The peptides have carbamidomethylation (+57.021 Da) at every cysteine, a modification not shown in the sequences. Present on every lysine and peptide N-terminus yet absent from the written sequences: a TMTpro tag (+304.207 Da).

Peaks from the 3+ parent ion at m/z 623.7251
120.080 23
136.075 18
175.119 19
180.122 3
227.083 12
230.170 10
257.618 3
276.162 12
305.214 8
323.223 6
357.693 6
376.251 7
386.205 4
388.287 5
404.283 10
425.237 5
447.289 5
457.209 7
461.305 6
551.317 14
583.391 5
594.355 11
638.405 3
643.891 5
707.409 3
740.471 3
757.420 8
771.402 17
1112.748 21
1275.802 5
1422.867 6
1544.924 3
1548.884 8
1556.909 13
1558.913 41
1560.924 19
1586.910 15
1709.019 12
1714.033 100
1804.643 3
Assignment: AAFYPKPVIVR [very high, 99%]
PTMs: only the fixed ones
Chemical formula: C78[13C]14H147N17[15N]4O19
Monoisotopic mass: 1868.1533 Da
Backbone bonds with an ion: 6 of 10
Specificity: one end was not made by the enzyme
Order not fixed by the main ion series: P5-K6, P7-V10
Peak labels:
120.080 23 imm(F)
136.075 18 imm(Y)
175.119 19 y1
180.122 3 none
227.083 12 none
230.170 10 none
257.618 3 none
276.162 12 none
305.214 8 whole tag
323.223 6 none
357.693 6 none
376.251 7 b1
386.205 4 none
388.287 5 none
404.283 10 none
425.237 5 none
447.289 5 b2
457.209 7 none
461.305 6 none
551.317 14 none
583.391 5 y5
594.355 11 b3
638.405 3 y8²⁺
643.891 5 b6²⁺
707.409 3 none
740.471 3 none
757.420 8 b4
771.402 17 none
1112.748 21 y7
1275.802 5 y8
1422.867 6 y9
1544.924 3 none
1548.884 8 none
1556.909 13 none
1558.913 41 none
1560.924 19 none
1586.910 15 none
1709.019 12 none
1714.033 100 none
1804.643 3 none

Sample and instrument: Protein digestion was performed with trypsin. Instrument: Orbitrap Exploris 480. Where isotope peaks gave a fragment's charge, it was converted to its singly charged m/z.